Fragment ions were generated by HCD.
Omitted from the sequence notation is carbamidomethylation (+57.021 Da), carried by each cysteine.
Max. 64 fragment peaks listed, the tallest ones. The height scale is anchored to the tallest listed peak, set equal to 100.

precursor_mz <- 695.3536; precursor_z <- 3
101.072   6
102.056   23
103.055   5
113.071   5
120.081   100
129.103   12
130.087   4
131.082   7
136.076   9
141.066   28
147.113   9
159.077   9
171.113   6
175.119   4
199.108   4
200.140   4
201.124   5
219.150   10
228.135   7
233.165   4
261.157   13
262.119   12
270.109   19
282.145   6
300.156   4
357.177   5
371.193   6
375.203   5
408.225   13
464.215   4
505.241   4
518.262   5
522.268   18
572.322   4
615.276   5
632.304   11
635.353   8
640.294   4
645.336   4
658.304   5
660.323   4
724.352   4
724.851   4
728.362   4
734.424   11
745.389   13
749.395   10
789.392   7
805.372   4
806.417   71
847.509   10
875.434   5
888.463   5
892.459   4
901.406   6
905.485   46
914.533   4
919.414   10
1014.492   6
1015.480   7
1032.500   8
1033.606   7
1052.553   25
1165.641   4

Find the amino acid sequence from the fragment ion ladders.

Since the precursor at m/z 695.3536 has charge 3+, its neutral mass is 2083.039 Da.

y ladder (C-terminus first), start = water + proton (19.018):
y1 147.113: +128.095 = K
y2 261.157: +114.044 = N
y3 408.225: +147.068 = F
y4 522.268: +114.043 = N
y5 635.353: +113.085 = L/I
y6 749.395: +114.042 = N
y7 806.417: +57.022 = G
y8 905.485: +99.068 = V
y9 1052.553: +147.068 = F
y10 1165.641: +113.088 = L/I
Last y ion to MH+: 918.41 = a stretch of undetermined residues

With a proton (1.007) as the starting point, the b ladder from the N-terminus reads:
b2 159.077: +158.070 = a gap (could be A + S, or G + T, in either order)
b? 658.304: +499.227 = a stretch of undetermined residues
b? 805.372: +147.068 = F
b? 919.414: +114.042 = N
b? 1032.500: +113.086 = L/I

These steps get as far as <gap 158.070><gap 499.227>FNLFVGNLNFNK, leaving the gaps open. Any L could be I.

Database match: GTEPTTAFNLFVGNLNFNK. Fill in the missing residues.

GT weighs 158.069, for the gap of 158.070.
EPTTA weighs 499.228, for the gap of 499.227.
The peptide's calculated mass is 2083.037 Da.

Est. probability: 0.99
Fragment assignments:
102.056 immonium E
120.081 immonium F
129.103 y1-H2O
130.087 y1-NH3
131.082 y2²⁺
141.066 b2-H2O
147.113 y1
159.077 b2
171.113 int. PT-CO
199.108 int. PT
200.140 int. NL-CO
228.135 int. NL
261.157 y2
262.119 int. FN
270.109 b3-H2O
282.145 int. PTT-H2O
300.156 int. PTT
371.193 int. PTTA
375.203 y6²⁺
408.225 y3
505.241 y4-NH3
518.262 y9-NH3²⁺
522.268 y4
632.304 int. PTTAFN
635.353 y5
640.294 b7-H2O
658.304 b7
749.395 y6
789.392 y7-NH3
805.372 b8
806.417 y7
888.463 y8-NH3
901.406 b9-H2O
905.485 y8
919.414 b9
1014.492 b10-H2O
1015.480 b10-NH3
1032.500 b10
1052.553 y9
1165.641 y10